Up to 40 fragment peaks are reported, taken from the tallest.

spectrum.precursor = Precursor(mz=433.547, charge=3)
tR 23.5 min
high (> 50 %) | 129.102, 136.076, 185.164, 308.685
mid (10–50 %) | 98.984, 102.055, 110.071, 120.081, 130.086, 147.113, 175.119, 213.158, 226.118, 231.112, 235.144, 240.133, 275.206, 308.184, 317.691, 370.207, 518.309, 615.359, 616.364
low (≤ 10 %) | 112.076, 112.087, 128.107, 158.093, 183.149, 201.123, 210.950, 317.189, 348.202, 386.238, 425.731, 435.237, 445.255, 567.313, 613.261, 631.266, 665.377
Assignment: (-17.03)-QFDKETYEKK
Assignment confidence: high
Formula: C59H87N13O20; Explained intensity: 42%; Bonds covered: 4 of 9; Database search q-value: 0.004; From protein: Ubiquitin carboxyl-terminal hydrolase 3 (UBP3, Q01477); Residues: 517-526; Protein's organism: Saccharomyces cerevisiae; Precursor neutral mass: 1297.619 Da; Order not shown by the fragments: Q1-E5, Y7-E8
Assigned peaks:
129.102 y1-H2O
136.076 imm. Y
120.081 imm. F
147.113 y1
130.086 y1-NH3
231.112 a2
102.055 imm. E
275.206 y2
567.313 y4
613.261 b5-H2O
386.238 y3-H2O
631.266 b5

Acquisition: organism=Saccharomyces cerevisiae. The sample: material: purified Dot1p protein (gel band). Proteolysis: trypsin. For these measurements the instrument was Q Exactive HF.